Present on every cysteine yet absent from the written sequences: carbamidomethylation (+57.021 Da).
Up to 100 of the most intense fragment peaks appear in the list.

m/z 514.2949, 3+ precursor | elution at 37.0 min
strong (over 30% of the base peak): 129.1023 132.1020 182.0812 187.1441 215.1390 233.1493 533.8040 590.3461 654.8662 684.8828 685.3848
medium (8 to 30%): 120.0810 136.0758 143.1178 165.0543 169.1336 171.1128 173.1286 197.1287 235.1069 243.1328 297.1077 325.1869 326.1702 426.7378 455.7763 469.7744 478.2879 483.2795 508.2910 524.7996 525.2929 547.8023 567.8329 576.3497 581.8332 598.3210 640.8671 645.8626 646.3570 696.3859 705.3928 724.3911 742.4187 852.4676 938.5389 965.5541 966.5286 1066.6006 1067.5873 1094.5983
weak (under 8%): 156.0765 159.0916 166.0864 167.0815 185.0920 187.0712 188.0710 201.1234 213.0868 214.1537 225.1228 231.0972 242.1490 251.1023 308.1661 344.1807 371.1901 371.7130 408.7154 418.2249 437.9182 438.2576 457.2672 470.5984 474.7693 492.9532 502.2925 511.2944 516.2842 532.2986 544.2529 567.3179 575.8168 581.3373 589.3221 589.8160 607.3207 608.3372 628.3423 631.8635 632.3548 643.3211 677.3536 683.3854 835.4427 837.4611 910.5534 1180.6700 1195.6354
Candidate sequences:
* TLKNREPVQLETL - 0.99
Modifications: none
Chemical formula: C67H117N19O22
Theoretical neutral mass: 1539.8621 Da
Precursor mass error: +0.5 ppm
Matched intensity: 51%
Protein: Small nuclear ribonucleoprotein Sm D1 (SNRPD1, P62314)
Location: 46-58
Protein's organism: Homo sapiens
Observed mass: 1539.863 Da
Peptide ends: one end was not made by the enzyme
Assigned peaks:
| m/z | ion |
|---|---|
| 187.1441 | a2 |
| 132.1020 | y1 |
| 233.1493 | y2 |
| 533.8040 | b9 2+ |
| 654.8662 | b11 2+ |
| 215.1390 | b2 |
| 590.3461 | b10 2+ |
| 525.2929 | b9-NH3 2+ |
| 938.5389 | b8 |
| 1066.6006 | b9 |
| 469.7744 | b8 2+ |
| 646.3570 | b11-NH3 2+ |
| 326.1702 | int(EPV) |
| 696.3859 | b12-H2O 2+ |
| 581.8332 | b10-NH3 2+ |
| 742.4187 | b6 |
| 705.3928 | b12 2+ |
| 508.2910 | p-H2O 3+ |
| 243.1328 | int(LE) |
| 645.8626 | b11-H2O 2+ |
| 197.1287 | b2-H2O |
| 524.7996 | b9-H2O 2+ |
| 325.1869 | int(PVQ) |
| 242.1490 | int(QL) |
| 213.0868 | int(ET-H2O) |
| 344.1807 | y3-H2O |
| 214.1537 | int(QL-CO) |
| 371.7130 | b6 2+ |
| 371.1901 | int(QLE) |
| 581.3373 | b10-H2O 2+ |
| 457.2672 | y4-H2O |
| 231.0972 | int(ET) |
| 225.1228 | int(LE-H2O) |
| 567.3179 | int(PVQLE) |

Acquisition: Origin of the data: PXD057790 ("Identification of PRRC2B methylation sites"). Sampled organism(s): Homo sapiens. Recorded for this sample: strain: HEK 293T; extract: chymotrypsin digest. Protease for the digest: chymotrypsin. The spectra come from Q Exactive, and fragmentation was by HCD.